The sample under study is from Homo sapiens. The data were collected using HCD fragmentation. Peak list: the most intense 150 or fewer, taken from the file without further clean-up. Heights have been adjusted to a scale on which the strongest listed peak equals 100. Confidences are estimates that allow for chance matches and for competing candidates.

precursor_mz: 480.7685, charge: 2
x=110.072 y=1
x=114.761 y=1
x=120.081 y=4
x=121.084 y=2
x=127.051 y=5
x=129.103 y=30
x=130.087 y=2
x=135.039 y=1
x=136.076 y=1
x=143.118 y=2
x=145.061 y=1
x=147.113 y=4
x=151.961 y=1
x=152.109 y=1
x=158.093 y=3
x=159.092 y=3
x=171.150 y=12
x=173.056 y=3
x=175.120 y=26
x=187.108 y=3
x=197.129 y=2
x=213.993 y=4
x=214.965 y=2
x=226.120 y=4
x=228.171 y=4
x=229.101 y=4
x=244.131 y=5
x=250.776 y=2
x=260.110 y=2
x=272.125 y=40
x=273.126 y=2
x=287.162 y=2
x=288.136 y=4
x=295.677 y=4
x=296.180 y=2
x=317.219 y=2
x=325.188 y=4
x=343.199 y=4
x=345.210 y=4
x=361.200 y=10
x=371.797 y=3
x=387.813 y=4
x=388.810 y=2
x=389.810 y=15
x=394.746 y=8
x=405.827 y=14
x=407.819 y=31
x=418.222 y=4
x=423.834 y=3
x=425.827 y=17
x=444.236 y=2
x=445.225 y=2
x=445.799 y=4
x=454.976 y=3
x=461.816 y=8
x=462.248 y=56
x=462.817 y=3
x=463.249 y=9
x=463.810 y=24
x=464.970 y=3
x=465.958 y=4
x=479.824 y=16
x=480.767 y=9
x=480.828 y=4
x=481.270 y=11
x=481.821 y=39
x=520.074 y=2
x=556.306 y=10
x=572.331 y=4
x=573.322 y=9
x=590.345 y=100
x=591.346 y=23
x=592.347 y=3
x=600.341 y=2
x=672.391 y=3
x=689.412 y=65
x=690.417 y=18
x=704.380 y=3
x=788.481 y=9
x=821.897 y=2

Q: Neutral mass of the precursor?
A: 959.522 Da, found by subtracting 1.00728 from the m/z and multiplying the difference by 2.

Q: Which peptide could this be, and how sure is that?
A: GDVVKTWR
Posterior probability: 0.99

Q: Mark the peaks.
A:
145.061	a2
158.093	y1-NH3
159.092	immonium W
173.056	b2
175.120	y1
228.171	int. VK
244.131	a3
272.125	b3
273.126	b3 iso1
287.162	y4-NH3++
288.136	int. TW
295.677	y4++
296.180	y4++ iso1
345.210	y5++
361.200	y2
394.746	y6++
444.236	y3-H2O
445.225	y3-NH3
462.248	y3
463.249	y3 iso1
480.767	prec++
481.270	prec++ iso1
572.331	y4-H2O
573.322	y4-NH3
590.345	y4
591.346	y4 iso1
592.347	y4 iso2
600.341	b6
672.391	y5-NH3
689.412	y5
690.417	y5 iso1
788.481	y6